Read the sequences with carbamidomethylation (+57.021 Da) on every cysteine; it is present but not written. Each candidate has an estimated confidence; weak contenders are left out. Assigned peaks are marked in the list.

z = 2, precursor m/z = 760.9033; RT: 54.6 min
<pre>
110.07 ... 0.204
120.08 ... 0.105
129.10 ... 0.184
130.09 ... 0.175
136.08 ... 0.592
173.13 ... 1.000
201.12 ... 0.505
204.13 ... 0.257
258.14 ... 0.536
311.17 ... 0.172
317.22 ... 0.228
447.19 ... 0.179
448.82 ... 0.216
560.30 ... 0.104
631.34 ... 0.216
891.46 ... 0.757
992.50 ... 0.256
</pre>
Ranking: unknown
Measured neutral mass: 1519.792 Da

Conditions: The biological material was derived from Equus caballus. The enzyme used for digestion was trypsin. Acquisition was done on Q Exactive.